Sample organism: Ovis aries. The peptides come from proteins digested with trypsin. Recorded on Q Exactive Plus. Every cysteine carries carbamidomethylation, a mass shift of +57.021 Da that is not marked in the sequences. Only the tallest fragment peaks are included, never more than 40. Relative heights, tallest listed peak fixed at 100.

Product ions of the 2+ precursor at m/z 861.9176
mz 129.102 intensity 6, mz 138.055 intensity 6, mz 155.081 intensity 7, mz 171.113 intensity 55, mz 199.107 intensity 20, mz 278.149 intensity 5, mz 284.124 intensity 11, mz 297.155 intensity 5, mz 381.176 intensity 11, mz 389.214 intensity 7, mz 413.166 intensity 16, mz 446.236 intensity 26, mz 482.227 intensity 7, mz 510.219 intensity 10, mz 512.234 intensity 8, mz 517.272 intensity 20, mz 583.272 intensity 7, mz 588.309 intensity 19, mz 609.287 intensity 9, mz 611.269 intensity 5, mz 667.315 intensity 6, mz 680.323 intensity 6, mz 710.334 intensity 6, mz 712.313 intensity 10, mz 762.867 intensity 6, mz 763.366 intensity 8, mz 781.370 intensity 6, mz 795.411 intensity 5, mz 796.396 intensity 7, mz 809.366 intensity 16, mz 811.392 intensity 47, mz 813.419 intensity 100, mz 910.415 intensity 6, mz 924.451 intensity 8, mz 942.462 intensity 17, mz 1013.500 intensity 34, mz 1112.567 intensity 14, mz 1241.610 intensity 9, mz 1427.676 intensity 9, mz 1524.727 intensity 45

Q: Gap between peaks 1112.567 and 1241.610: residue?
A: The observed gap, 129.043, agrees with the residue mass of glutamate (E), 129.043.

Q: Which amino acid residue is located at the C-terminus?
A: It is lysine (K).

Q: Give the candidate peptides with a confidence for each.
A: TPPGEEVAEPQAAGGGQK (99%)

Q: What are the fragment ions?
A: 129.102: y1-H2O | 155.081: int PG | 171.113: a2 | 199.107: b2 | 278.149: b3-H2O | 284.124: int PGE | 297.155: int PQA | 381.176: int PPGE | 389.214: y4 | 413.166: int PGEE | 446.236: y5 | 482.227: b5 | 510.219: int PPGEE | 512.234: int PGEEV | 517.272: y6 | 583.272: a6 | 588.309: y7 | 609.287: int PPGEEV | 611.269: b6 | 710.334: b7 | 762.867: y16^2 | 763.366: b8-H2O | 781.370: b8 | 796.396: y9-NH3 | 811.392: y17^2 | 813.419: y9 | 910.415: b9 | 924.451: y10-H2O | 942.462: y10 | 1013.500: y11 | 1112.567: y12 | 1241.610: y13 | 1427.676: y15 | 1524.727: y16

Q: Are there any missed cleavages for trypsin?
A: The peptide contains none.